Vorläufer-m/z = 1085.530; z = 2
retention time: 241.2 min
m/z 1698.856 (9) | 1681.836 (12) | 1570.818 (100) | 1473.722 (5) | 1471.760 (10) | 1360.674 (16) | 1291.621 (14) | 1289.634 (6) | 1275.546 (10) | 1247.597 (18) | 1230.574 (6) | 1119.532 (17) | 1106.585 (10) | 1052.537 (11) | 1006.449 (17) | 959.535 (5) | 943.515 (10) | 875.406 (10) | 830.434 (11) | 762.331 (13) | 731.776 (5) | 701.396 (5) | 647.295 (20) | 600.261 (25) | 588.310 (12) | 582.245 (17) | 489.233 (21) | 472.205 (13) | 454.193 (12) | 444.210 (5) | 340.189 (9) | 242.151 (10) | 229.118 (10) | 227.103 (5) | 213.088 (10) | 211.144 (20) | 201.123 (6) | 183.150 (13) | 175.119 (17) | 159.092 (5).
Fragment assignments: 175.12 is y1, 647.30 is y5, 762.33 is y6, 875.41 is y7, 1006.45 is y8, 1119.53 is y9, 1247.60 is y10, 1360.67 is y11, 1570.82 is y13, 1698.86 is y14, 472.21 is b5, 600.26 is b6, 1230.57 is y10-NH3, 1681.84 is y14-NH3, 454.19 is b5-H2O, 582.25 is b6-H2O, 444.21 is a5, 183.15 is int(PL-CO), 201.12 is int(LD-CO), 211.14 is int(PL), 213.09 is int(PD), 229.12 is int(LD), 242.15 is int(LQ)
ID: TPDSAQPLLQLMLDVEEDR [99%]
Modified residues: none
Source protein: Receptor-type tyrosine-protein phosphatase R (PTPRR, Q15256)
Order not shown by the fragments: T1-A5, P7-L8, V15-D18

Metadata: The sample comes from Homo sapiens. Experimental condition: strain: OVISE; material: cultured cells; genotype: ARID1A mutant with tet-inducible wild-type ARID1A; treatment: doxycycline (ARID1A induction); dose: 1 µg/ml; time: 96 h; medium: RPMI 1640 with 10% fetal calf serum. Proteins were proteolysed with trypsin. These are HCD spectra.